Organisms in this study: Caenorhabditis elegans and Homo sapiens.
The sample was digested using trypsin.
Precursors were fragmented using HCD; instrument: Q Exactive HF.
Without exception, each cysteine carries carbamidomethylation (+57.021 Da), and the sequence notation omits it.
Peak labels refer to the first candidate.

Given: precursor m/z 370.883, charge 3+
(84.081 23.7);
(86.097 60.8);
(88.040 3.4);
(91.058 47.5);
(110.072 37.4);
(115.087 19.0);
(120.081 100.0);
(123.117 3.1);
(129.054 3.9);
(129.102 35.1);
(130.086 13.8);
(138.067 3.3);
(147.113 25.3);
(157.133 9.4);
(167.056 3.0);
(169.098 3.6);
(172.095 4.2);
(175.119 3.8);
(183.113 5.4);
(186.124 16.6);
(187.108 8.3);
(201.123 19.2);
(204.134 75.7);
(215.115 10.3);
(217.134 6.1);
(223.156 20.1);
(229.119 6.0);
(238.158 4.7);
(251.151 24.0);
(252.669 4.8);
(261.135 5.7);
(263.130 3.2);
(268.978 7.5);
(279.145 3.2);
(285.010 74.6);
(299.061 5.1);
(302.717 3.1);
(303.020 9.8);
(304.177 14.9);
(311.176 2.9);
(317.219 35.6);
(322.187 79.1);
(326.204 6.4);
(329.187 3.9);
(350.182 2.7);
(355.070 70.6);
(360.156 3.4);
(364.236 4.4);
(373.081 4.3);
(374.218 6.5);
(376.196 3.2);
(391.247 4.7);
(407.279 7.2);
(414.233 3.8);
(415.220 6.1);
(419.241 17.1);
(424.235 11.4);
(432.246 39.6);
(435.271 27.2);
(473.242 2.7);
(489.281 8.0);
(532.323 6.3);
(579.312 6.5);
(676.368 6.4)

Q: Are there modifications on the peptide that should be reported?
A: Yes, the peptide is modified: deamidation on N7.

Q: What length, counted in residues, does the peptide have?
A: Residue count: 10.

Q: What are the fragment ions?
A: 147.11: y(1); 204.13: y(2); 317.22: y(3); 432.25: y(4); 579.31: y(5); 676.37: y(6); 322.19: b(3); 435.27: b(4); 532.32: b(5); 129.10: y(1)-H2O; 130.09: y(1)-NH3; 186.12: y(2)-H2O; 187.11: y(2)-NH3; 414.23: y(4)-H2O; 415.22: y(4)-NH3; 304.18: b(3)-H2O; 157.13: a(2); 407.28: a(4); 201.12: internal N[Deamidated]L-CO; 223.16: internal IH-CO; 229.12: internal N[Deamidated]L; 251.15: internal IH; 360.16: internal PFN[Deamidated]; 364.24: internal IHI; 473.24: internal IPFN[Deamidated]; 84.08: Imm-K-NH3; 86.10: Imm-L/I; 110.07: Imm-H; 120.08: Imm-F

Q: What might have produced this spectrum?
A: AIHIPFN[Deamidated]LGK (prob. 0.99)

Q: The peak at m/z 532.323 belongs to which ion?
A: The ion observed at m/z 532.323 is b(5). It represents the first 5 residues (AIHIP), charge 1+.

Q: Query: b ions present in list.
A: b3, b4 and b5.

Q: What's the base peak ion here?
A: For m/z 120.081, the assignment is Imm-F: the immonium ion of phenylalanine.

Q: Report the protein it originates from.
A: Serine carboxypeptidase ctsa-1.1 (ctsa-1.1, P52717, Caenorhabditis elegans), residues 344 to 353.